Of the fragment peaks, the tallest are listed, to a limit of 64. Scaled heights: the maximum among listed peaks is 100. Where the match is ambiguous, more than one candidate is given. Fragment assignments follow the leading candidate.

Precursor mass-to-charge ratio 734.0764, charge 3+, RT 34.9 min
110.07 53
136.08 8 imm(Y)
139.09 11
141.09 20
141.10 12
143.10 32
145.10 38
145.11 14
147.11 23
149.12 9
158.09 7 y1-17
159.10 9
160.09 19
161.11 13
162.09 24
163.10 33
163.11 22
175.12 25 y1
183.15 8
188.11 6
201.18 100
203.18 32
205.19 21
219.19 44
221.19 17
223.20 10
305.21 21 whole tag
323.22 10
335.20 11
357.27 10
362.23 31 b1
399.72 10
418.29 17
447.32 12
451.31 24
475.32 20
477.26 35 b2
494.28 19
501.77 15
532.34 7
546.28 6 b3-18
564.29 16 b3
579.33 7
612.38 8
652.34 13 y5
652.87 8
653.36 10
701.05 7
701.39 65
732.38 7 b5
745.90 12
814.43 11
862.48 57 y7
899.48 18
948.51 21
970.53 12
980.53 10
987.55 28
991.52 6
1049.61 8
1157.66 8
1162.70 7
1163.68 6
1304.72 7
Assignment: (itraq8)-GDSPASSK(itraq8)PISINYR
Reliability: 99%
Mods: an iTRAQ 8-plex tag on the N-terminus and an iTRAQ 8-plex tag on K8
Calculated monoisotopic mass: 2199.2109 Da
Cleavages seen: 7 of 14
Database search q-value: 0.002
From protein: Fibronectin (FN1, P02751)
Organism: Homo sapiens
Measured neutral mass: 2199.207 Da
Order taken from the database: P4-A5, S6-K8, P9-I10, S11-Y14

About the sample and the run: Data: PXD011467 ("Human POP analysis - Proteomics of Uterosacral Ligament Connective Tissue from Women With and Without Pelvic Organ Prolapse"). Derived from Homo sapiens. Experimental condition: material: uterosacral ligament connective tissue. The sample was digested using trypsin. Which instrument? Q Exactive.